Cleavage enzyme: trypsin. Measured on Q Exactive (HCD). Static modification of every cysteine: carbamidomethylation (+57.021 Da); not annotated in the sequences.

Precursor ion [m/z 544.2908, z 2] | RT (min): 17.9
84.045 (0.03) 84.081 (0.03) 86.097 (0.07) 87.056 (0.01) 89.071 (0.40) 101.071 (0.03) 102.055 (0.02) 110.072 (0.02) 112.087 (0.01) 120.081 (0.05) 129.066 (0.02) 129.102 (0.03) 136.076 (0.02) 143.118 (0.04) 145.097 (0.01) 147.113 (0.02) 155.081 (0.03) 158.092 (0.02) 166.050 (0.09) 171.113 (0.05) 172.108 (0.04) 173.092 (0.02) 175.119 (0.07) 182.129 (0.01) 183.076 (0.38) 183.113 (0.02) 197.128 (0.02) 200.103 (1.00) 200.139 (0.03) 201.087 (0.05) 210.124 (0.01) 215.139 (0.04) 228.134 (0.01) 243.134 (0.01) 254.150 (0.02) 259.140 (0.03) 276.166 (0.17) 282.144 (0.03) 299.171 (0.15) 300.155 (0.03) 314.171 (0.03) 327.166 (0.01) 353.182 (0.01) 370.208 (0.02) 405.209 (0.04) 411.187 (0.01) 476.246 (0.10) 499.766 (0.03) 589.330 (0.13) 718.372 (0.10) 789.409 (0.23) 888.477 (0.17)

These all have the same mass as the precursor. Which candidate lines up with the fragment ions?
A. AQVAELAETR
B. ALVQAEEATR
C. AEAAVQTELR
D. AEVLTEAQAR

Choice A, AQVAELAETR.

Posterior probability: 0.99
Ions assigned: y1 175.119; y2 276.166; y3 405.209; y4 476.246; y5 589.330; y6 718.372; y7 789.409; y8 888.477; b2 200.103; b3 299.171; b4 370.208; y1-NH3 158.092; y2-NH3 259.140; y9-H2O 2+ 499.766; b2-NH3 183.076; b3-NH3 282.144; b4-NH3 353.182; a2 172.108; int VA-CO 143.118; int VA 171.113; int AE-CO 173.092; int QV-CO 200.139; int AE 201.087; int EL-CO 215.139; int QV 228.134; int EL 243.134; int VAE 300.155; int AEL 314.171; imm. E-H2O 84.045; imm. L/I 86.097; imm. Q 101.071; imm. E 102.055; imm. R-NH3 112.087